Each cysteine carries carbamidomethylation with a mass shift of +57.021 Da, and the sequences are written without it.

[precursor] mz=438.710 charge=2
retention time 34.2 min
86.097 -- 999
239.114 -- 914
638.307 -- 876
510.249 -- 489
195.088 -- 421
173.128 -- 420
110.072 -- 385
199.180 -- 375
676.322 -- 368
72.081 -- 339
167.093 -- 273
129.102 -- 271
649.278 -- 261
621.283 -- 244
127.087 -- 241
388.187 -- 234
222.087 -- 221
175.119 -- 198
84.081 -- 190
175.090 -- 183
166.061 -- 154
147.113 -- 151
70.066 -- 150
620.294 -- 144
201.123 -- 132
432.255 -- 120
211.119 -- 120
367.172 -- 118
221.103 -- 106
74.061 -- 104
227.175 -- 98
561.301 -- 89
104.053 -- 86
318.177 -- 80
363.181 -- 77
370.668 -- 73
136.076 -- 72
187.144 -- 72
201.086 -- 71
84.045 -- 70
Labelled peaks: 175.119: y1, 363.181: y3, 510.249: y4, 638.307: y5, 388.187: y6^2, 239.114: b2, 367.172: b3, 621.283: y5-NH3, 221.103: b2-H2O, 74.061: a1, 211.119: a2, 84.045: Q-NH3 immonium, 104.053: M immonium, 110.072: H immonium
Best candidate: THQFMGR
Est. probability: 99%
Modifications: none | Calculated mass: 875.4072 Da | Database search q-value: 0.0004 | Precursor neutral mass: 875.405 Da

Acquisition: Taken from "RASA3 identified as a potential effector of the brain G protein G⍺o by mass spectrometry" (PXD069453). The sample is from Mus musculus. Protease for the digest: trypsin. MS/MS on Q Exactive Plus, fragmentation by HCD.